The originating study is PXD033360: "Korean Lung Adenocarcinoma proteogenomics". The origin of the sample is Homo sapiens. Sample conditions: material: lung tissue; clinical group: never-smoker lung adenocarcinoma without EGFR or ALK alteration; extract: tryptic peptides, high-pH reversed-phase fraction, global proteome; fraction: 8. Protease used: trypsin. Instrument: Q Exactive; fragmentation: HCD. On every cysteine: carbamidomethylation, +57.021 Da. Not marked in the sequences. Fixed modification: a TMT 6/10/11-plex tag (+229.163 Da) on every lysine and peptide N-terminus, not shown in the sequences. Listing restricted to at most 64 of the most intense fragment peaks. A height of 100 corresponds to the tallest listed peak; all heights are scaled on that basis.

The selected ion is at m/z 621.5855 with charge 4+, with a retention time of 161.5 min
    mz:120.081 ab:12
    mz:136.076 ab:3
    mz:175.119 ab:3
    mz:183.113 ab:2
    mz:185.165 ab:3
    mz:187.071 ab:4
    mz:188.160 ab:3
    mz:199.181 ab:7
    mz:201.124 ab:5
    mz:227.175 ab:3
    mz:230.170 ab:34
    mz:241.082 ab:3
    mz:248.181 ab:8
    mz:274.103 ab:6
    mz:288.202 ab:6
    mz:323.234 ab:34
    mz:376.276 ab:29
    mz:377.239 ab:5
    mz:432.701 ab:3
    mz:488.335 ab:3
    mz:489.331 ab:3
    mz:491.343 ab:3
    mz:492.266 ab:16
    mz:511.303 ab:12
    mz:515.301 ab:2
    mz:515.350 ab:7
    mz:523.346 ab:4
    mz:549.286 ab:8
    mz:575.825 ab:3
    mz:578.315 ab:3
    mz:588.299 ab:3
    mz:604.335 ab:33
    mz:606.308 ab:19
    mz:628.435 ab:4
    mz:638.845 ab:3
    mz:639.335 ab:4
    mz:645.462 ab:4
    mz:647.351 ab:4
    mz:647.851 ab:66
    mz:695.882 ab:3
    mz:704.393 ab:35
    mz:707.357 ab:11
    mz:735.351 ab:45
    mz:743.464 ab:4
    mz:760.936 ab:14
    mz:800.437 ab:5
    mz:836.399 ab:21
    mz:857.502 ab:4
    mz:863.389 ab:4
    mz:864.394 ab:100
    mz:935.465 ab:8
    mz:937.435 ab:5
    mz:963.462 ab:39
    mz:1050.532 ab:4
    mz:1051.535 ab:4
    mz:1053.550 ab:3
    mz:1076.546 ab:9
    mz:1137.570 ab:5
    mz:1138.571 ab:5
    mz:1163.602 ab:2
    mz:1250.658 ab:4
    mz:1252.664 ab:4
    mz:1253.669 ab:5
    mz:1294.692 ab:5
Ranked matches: {"FDGGEEVLISGEFNDLRK": "99%"}
Modified residues: only the fixed ones | Formula: C105[13C]8H177N25[15N]2O35 | Calculated monoisotopic mass: 2482.3109 Da | Precursor error: +0.8 ppm | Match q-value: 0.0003 | Taxon: Homo sapiens | Order taken from the database: F13-D15, L16-R17
Matched peaks: 376.276 (y1); 645.462 (y3); 323.234 (y3++); 511.303 (y6++); 575.825 (y7++); 604.335 (y8++); 1294.692 (y9); 647.851 (y9++); 704.393 (y10++); 760.936 (y11++); 377.239 (b1); 492.266 (b2); 549.286 (b3); 606.308 (b4); 735.351 (b5); 864.394 (b6); 963.462 (b7); 1076.546 (b8); 515.350 (y2-NH3); 628.435 (y3-NH3); 743.464 (y4-NH3); 857.502 (y5-NH3); 638.845 (y9-H2O++); 639.335 (y9-NH3++); 695.882 (y10-NH3++); 588.299 (b4-H2O); 578.315 (a4); 707.357 (a5); 836.399 (a6); 935.465 (a7); 183.113 (internal-IS-H2O); 187.071 (internal-GE); 199.181 (internal-LI-CO); 201.124 (internal-IS); 227.175 (internal-LI); 274.103 (internal-SGE); 120.081 (imm. F); 230.170 (cleaved tag)